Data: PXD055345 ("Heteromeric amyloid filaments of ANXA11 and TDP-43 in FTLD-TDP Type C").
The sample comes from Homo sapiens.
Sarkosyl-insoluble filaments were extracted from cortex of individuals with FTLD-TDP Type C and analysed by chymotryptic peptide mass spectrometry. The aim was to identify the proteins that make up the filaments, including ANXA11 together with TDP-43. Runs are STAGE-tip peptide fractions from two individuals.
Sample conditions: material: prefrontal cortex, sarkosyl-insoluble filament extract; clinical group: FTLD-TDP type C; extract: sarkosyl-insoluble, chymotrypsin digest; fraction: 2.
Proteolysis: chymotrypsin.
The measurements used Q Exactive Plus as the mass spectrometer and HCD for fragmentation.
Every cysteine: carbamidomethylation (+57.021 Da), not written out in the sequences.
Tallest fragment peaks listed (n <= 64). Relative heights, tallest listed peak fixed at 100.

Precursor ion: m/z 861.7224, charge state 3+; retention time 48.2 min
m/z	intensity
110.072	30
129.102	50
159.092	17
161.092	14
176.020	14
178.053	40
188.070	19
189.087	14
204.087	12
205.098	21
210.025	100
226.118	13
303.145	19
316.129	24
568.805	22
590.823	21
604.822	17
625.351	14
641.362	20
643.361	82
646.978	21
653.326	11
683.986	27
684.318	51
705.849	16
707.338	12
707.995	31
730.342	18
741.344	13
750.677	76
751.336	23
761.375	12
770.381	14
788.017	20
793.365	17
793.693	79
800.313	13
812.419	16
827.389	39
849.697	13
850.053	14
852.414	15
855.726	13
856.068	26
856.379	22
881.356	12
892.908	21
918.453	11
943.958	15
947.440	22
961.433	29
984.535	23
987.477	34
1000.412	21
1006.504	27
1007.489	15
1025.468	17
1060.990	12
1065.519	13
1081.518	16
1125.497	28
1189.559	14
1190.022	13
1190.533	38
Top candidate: KEIRSQLESHSDQN(deam)MHQAEEW, fair, 65% or KEIRSQLESHSDQ(deam)NMHQAEEW, speculative, 35%
Protein match: Neurofilament medium polypeptide (NEFM, P07197) | Species: Homo sapiens
Peak identities (best match): 205.10 y_1+, 800.31 y_13++, 984.54 b_8+, 604.82 b_10++, 705.85 b_12++, 827.39 b_14++, 892.91 b_15++, 961.43 b_16++, 1025.47 b_17++, 1060.99 b_18++, 1125.50 b_19++, 1190.02 b_20++, 316.13 y_2-H2O+, 761.38 b_13-NH3++, 855.73 prec-H2O+++, 110.07 Imm-H, 159.09 Imm-W